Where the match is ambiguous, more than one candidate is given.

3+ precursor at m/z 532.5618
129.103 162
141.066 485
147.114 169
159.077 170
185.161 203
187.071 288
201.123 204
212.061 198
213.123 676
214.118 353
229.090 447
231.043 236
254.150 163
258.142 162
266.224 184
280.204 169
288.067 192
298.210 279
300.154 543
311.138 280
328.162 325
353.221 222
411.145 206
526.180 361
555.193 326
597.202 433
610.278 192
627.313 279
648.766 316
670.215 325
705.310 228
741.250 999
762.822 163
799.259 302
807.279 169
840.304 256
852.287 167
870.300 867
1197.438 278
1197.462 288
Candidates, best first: {"ADLVNNVADC(gsh)EK": 0.85}
Modified residues: glutathionylation on C10
Molecular formula: C62H102N18O27S2
Intensity explained: 38%
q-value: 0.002
Residues the ladder does not order: D9-E11
Annotated peaks: {"129.103": "y1-H2O+", "147.114": "y1+", "159.077": "a2+", "187.071": "b2+", "258.142": "y2-H2O+", "300.154": "b3+", "328.162": "int(VNN)", "610.278": "b6-NH3+", "627.313": "b6+", "648.766": "y9++", "705.310": "y10++", "762.822": "y11++", "799.259": "y4+", "852.287": "y5-H2O+", "870.300": "y5+", "1197.462": "y8+"}

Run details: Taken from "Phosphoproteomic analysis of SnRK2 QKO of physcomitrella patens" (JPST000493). The study looks for phosphoproteins that act downstream of SnRK2 protein kinases in abscisic acid (ABA) signalling in the moss Physcomitrella patens. Phosphoproteomes of a SnRK2 quadruple knockout mutant were measured by label-free LC-MS/MS, presumably alongside wild type. Sample details: organism: Physcomitrella patens. Protease: trypsin. Acquired on TripleTOF 5600.